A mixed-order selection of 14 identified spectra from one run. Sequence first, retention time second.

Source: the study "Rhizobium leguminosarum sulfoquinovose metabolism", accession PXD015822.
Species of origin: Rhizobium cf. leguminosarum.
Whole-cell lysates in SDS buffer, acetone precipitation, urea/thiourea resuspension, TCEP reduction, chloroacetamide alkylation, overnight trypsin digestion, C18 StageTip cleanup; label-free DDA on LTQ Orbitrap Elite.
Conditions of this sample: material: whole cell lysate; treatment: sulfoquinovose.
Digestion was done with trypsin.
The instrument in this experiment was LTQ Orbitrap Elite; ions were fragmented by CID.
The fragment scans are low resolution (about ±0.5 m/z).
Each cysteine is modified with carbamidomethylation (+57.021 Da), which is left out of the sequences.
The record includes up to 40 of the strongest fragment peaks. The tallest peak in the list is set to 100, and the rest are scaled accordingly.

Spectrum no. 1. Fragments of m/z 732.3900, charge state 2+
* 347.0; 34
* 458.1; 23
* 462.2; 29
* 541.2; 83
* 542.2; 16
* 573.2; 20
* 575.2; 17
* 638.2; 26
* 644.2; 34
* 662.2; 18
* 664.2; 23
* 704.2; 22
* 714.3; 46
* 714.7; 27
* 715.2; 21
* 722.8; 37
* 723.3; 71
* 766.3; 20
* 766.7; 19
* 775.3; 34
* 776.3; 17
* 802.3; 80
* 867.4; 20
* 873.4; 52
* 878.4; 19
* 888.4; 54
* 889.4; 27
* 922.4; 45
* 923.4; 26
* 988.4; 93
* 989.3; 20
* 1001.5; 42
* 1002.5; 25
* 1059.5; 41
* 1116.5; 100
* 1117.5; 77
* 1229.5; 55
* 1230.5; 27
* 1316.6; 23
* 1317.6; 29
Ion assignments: 458.1 b5-18 or y4; 573.2 b6-18 or y5; 644.2 y6; 662.2 b7; 723.3 p-18^2; 802.3 y8; 873.4 y9; 988.4 y10; 989.3 y10 isotope; 1059.5 y11; 1317.6 b14
Suggested sequence: IGSFADAASADVVLK
ID confidence: 99%
tR = 69.9 min

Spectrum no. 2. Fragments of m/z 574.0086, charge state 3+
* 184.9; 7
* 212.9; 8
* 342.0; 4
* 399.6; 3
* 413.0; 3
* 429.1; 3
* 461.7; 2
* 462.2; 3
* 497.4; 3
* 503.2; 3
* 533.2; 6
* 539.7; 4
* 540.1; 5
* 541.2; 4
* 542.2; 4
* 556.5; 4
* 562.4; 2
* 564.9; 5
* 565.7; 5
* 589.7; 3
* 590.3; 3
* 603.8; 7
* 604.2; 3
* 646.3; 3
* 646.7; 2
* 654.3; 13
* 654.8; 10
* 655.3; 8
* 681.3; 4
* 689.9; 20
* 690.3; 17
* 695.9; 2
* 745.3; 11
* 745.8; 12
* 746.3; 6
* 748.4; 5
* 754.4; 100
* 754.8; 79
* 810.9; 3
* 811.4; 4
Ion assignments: 212.9 b2; 342.0 b3; 429.1 y4; 461.7 y9^2; 533.2 b10^2; 539.7 y10^2; 542.2 y5; 589.7 b11^2; 603.8 y11^2; 654.3 y12^2; 689.9 y13^2; 745.3 y14-18^2; 754.4 y7; 754.8 y14^2; 810.9 y15^2
Suggested sequence: VIEATQRPAVILAPNK
ID confidence: 99%
tR = 41.7 min

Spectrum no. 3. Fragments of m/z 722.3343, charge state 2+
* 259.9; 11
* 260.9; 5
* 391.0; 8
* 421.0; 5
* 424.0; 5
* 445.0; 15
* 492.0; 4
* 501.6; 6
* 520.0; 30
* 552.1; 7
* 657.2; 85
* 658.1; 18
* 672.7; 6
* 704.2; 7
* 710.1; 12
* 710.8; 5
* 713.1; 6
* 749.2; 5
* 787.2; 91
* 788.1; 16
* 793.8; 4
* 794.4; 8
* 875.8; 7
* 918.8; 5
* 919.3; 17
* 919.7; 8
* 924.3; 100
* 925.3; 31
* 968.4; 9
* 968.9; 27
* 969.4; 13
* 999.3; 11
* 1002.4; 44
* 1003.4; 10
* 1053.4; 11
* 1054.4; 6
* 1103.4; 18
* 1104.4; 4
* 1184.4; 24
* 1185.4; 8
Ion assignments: 259.9 b2; 391.0 b3; 445.0 y4; 492.0 a4; 520.0 b4; 657.2 y6; 658.1 y6 isotope; 672.7 y12^2; 713.1 p-18^2; 787.2 b7; 788.1 b7 isotope; 924.3 y9; 925.3 y9 isotope; 999.3 b9; 1053.4 y10; 1054.4 y10 isotope; 1184.4 y11; 1185.4 y11 isotope
Suggested sequence: VCMEPGIPDPNSK
ID confidence: 99%
tR = 45.3 min

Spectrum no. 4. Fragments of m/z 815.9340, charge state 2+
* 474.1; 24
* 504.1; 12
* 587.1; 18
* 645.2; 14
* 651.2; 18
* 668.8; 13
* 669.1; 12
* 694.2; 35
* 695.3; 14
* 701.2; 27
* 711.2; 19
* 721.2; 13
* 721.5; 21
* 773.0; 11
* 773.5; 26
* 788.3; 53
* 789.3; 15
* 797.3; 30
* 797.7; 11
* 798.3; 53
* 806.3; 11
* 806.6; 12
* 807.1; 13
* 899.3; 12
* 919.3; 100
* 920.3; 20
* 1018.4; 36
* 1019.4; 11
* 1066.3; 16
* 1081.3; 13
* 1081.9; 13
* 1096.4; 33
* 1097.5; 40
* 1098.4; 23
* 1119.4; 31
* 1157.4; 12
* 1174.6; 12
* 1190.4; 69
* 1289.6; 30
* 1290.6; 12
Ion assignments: 474.1 y4; 587.1 y5; 645.2 y12^2; 694.2 b8-18; 695.3 b8-18 isotope; 701.2 y6; 788.3 y7; 789.3 y7 isotope; 807.1 p-18^2; 919.3 y8; 920.3 y8 isotope; 1018.4 y9; 1019.4 y9 isotope; 1119.4 y10; 1157.4 b12; 1190.4 y11; 1289.6 y12; 1290.6 y12 isotope
Suggested sequence: GNGIVATVMSNLGLER
ID confidence: 99%
tR = 102.9 min

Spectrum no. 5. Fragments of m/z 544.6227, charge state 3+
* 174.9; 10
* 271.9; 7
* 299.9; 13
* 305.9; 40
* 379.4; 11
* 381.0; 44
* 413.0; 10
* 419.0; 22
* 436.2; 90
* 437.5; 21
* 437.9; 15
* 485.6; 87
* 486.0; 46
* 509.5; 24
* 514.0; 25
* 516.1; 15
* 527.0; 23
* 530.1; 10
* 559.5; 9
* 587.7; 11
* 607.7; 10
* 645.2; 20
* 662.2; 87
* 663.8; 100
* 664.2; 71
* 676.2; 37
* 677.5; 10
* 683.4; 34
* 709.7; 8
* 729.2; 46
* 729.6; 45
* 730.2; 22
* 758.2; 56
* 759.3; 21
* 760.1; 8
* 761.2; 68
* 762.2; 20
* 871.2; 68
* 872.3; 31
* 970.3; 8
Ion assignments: 174.9 y1; 305.9 y2; 379.4 b6^2; 381.0 y6^2; 419.0 y3; 436.2 b7^2; 437.5 y7^2; 485.6 b8^2; 514.0 b4; 530.1 y4-17; 559.5 y9^2; 645.2 y5-17; 662.2 y5; 663.8 b11^2; 729.2 b12^2; 758.2 b6; 759.3 b6 isotope; 761.2 y6; 762.2 y6 isotope; 871.2 b7; 872.3 b7 isotope; 970.3 b8
Suggested sequence: REDIPFLVDQLMR
ID confidence: 99%
tR = 90.0 min

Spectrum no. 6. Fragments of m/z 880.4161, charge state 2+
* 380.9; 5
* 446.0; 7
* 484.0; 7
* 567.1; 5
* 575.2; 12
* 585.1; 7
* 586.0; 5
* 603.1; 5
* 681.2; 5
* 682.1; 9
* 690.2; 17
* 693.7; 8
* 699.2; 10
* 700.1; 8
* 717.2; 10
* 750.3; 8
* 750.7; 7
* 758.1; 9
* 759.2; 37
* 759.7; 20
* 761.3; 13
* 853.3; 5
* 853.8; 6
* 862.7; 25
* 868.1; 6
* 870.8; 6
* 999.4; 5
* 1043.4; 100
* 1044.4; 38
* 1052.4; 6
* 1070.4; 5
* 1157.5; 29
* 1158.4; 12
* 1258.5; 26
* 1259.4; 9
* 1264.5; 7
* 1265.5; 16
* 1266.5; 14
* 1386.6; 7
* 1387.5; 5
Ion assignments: 446.0 y4; 484.0 b5-18; 575.2 y5; 585.1 b6-18; 603.1 b6; 690.2 y6; 693.7 y14^2; 699.2 b7-18; 717.2 b7; 750.3 y15-18^2; 759.2 y15^2; 761.3 y7; 868.1 b9-17; 999.4 b10; 1043.4 y10; 1044.4 y10 isotope; 1052.4 b11-18; 1070.4 b11; 1157.5 y11; 1158.4 y11 isotope; 1258.5 y12; 1259.4 y12 isotope; 1386.6 y14; 1387.5 y14 isotope
Suggested sequence: EIMGATNPANADEGTIR
ID confidence: 99%
tR = 44.2 min

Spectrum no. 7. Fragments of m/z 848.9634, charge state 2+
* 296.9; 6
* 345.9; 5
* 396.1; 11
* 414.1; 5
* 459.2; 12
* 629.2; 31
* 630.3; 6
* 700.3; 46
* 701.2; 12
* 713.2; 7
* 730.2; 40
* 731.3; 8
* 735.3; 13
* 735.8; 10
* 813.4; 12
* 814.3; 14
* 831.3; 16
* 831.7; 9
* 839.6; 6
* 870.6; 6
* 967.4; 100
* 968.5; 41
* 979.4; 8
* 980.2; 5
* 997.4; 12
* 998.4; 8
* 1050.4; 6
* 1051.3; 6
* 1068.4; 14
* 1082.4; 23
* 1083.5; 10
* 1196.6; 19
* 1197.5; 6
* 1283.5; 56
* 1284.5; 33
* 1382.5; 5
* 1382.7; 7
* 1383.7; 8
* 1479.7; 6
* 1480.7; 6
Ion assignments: 296.9 b4-18; 345.9 y3; 396.1 b5-18; 414.1 b5; 459.2 y4; 629.2 y6; 630.3 y6 isotope; 700.3 y7; 701.2 y7 isotope; 713.2 b8-17; 730.2 b8; 731.3 b8 isotope; 735.3 y15^2; 813.4 y8; 870.6 y9; 967.4 y10; 968.5 y10 isotope; 979.4 b11-18; 997.4 b11; 998.4 b11 isotope; 1050.4 b12-18; 1068.4 b12; 1082.4 y11; 1083.5 y11 isotope; 1196.6 y12; 1197.5 y12 isotope; 1283.5 y13; 1284.5 y13 isotope; 1382.7 y14; 1479.7 b16; 1480.7 b16 isotope
Suggested sequence: AGVSVSNDPGIAGLLQAK
ID confidence: 99%
tR = 75.2 min

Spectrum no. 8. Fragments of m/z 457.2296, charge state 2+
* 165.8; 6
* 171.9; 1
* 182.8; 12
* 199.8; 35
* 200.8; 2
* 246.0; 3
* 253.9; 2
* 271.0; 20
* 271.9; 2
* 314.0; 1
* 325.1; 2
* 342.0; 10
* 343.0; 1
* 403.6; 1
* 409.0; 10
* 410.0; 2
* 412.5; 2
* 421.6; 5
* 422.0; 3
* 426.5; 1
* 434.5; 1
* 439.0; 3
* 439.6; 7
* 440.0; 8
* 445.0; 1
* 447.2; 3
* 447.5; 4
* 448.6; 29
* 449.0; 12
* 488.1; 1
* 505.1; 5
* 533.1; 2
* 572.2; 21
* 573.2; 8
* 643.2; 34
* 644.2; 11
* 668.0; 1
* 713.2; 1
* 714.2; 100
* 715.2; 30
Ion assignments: 182.8 b2-17; 199.8 b2; 246.0 y2; 271.0 b3; 342.0 b4; 409.0 y3; 410.0 y3 isotope; 421.6 y7^2; 505.1 b5; 572.2 y4; 573.2 y4 isotope; 643.2 y5; 644.2 y5 isotope; 714.2 y6; 715.2 y6 isotope
Suggested sequence: AQAAYYAR
ID confidence: 99%
tR = 20.2 min

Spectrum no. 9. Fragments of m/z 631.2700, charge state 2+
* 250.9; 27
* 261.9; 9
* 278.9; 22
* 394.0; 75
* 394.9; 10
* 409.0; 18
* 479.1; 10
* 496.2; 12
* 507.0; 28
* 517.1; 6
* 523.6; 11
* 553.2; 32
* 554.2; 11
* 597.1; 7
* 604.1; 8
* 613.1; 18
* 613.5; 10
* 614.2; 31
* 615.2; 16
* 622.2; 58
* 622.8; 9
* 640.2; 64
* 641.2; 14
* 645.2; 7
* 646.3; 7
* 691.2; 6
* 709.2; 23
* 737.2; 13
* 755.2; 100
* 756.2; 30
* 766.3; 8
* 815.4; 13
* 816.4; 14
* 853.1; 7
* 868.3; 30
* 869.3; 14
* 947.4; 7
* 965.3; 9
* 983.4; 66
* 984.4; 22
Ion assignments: 250.9 a2; 261.9 y2 or b2-17; 278.9 b2; 394.0 b3; 394.9 b3 isotope; 409.0 y3; 479.1 a4 or y4-17; 496.2 y4; 507.0 b4; 553.2 y5; 554.2 y5 isotope; 604.1 b5-18; 640.2 y6; 641.2 y6 isotope; 691.2 b6-18; 709.2 b6; 737.2 y7-18; 755.2 y7; 756.2 y7 isotope; 766.3 b7; 853.1 b8; 868.3 y8; 869.3 y8 isotope; 965.3 y9-18; 983.4 y9; 984.4 y9 isotope
Suggested sequence: DYDLDSGSFSR
ID confidence: 99%
tR = 50.7 min

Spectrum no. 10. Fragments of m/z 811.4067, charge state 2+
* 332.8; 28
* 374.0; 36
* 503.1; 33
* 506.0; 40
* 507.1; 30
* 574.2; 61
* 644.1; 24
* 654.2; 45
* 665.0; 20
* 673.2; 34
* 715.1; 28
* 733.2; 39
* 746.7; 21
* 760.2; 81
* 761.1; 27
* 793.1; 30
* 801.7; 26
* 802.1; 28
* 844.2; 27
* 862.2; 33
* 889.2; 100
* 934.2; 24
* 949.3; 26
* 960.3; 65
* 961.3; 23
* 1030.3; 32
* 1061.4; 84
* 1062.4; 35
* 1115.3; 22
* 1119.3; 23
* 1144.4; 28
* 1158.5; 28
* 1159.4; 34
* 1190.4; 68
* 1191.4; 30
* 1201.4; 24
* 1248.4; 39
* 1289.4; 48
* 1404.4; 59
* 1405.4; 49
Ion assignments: 332.8 b3; 374.0 y4; 503.1 y5; 574.2 y6; 644.1 b6-18; 673.2 y7; 715.1 b7-18; 733.2 b7; 760.2 y8; 761.1 y8 isotope; 802.1 p-18^2; 844.2 b8-18; 862.2 b8; 889.2 y9; 949.3 b9; 960.3 y10; 961.3 y10 isotope; 1030.3 b10-18; 1061.4 y11; 1062.4 y11 isotope; 1119.3 b11; 1190.4 y12; 1191.4 y12 isotope; 1248.4 b12; 1289.4 y13; 1404.4 b14; 1405.4 b14 isotope
Suggested sequence: GFQVETAESVAEGVAK
ID confidence: 99%
tR = 63.4 min

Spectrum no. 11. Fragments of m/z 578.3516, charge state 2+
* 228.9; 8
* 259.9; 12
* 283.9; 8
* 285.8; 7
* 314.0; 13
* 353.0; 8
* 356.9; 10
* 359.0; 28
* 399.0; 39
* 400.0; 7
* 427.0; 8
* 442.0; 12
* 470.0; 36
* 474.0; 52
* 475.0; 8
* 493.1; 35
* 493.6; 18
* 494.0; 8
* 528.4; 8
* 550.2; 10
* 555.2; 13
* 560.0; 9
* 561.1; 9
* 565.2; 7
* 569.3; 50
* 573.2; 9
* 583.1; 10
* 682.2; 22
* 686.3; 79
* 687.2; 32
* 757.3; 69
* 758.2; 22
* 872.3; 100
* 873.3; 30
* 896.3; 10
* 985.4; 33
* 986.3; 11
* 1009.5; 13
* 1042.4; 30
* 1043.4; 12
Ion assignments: 259.9 y2; 283.9 b3; 359.0 y3; 399.0 b4; 400.0 b4 isotope; 470.0 b5; 474.0 y4; 475.0 y4 isotope; 493.1 y9^2; 555.2 y5-18 or a6; 565.2 b6-18; 569.3 p-18^2; 573.2 y5; 583.1 b6; 682.2 b7; 686.3 y6; 687.2 y6 isotope; 757.3 y7; 758.2 y7 isotope; 872.3 y8; 873.3 y8 isotope; 896.3 b9; 985.4 y9; 986.3 y9 isotope; 1009.5 b10; 1042.4 y10; 1043.4 y10 isotope
Suggested sequence: LGLDALVDVLK
ID confidence: 99%
tR = 106.0 min

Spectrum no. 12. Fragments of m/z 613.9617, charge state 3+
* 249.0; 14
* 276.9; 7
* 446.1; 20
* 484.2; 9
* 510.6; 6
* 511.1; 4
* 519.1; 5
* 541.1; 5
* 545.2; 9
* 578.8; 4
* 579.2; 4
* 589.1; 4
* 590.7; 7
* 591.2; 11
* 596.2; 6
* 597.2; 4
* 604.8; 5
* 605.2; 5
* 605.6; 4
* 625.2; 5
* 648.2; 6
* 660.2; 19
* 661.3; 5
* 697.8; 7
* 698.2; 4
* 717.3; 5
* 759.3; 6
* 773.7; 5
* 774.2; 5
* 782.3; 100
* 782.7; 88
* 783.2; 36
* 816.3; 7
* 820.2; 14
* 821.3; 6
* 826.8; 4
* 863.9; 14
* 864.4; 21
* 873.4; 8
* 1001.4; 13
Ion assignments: 249.0 a2; 276.9 b2; 446.1 y6; 484.2 y10^2; 510.6 b9^2; 541.1 y11^2; 545.2 y7; 590.7 b10^2; 591.2 b5; 625.2 y13^2; 648.2 b11^2; 660.2 y8; 661.3 y8 isotope; 697.8 b12^2; 717.3 b13-18^2; 759.3 b7; 782.3 y16^2; 820.2 y9; 821.3 y9 isotope; 864.4 y17^2; 873.4 b8
Suggested sequence: LYGKEPANFCDVGGGAGK
ID confidence: 99%
tR = 34.2 min

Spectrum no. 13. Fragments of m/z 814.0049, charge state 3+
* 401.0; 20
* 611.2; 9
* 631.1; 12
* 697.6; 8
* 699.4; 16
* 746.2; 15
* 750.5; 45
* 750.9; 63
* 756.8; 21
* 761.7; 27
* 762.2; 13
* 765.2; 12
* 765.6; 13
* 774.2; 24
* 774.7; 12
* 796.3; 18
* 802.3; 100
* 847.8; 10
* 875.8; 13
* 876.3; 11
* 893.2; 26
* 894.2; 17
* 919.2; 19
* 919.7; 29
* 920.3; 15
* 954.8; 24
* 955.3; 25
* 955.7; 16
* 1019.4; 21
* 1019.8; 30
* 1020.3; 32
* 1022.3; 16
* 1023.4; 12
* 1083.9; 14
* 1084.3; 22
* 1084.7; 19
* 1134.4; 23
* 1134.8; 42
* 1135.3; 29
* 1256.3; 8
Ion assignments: 401.0 y3; 631.1 y5; 697.6 y11^2; 746.2 y6; 756.8 y19^3; 761.7 y12^2; 765.2 b14-18^2; 774.2 b14^2; 847.8 b15^2; 875.8 y14^2; 893.2 y7; 894.2 y7 isotope; 919.7 y15^2; 955.3 y16^2; 1019.8 y17^2; 1020.3 b18^2; 1022.3 y8; 1023.4 y8 isotope; 1084.3 y18^2; 1134.8 y19^2; 1256.3 y10
Suggested sequence: ATTEEASEVEHAYEFDDDPER
ID confidence: 99%
tR = 51.4 min

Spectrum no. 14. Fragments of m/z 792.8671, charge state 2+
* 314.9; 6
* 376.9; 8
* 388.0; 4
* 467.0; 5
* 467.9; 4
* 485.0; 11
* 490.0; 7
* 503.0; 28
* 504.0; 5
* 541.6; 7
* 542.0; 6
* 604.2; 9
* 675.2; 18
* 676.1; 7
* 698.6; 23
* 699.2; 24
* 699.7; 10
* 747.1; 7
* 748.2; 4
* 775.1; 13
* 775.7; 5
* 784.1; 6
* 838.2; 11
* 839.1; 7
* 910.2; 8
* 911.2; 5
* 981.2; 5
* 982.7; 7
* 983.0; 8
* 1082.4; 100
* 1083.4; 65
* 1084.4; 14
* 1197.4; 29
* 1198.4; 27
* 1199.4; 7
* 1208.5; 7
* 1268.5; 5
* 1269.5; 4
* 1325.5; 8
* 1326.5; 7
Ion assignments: 376.9 y3; 388.0 b5; 485.0 b6-18; 490.0 y4; 503.0 b6; 504.0 b6 isotope; 541.6 y9^2; 604.2 y5; 675.2 y6; 676.1 y6 isotope; 699.2 y13^2; 747.1 b8; 748.2 b8 isotope; 838.2 y7; 839.1 y7 isotope; 910.2 b9; 911.2 b9 isotope; 981.2 b10; 1082.4 y9; 1083.4 y9 isotope; 1197.4 y10; 1198.4 y10 isotope; 1208.5 b12; 1268.5 y11; 1269.5 y11 isotope; 1325.5 y12; 1326.5 y12 isotope
Suggested sequence: TSAGADPFYANLSDR
ID confidence: 99%
tR = 55.2 min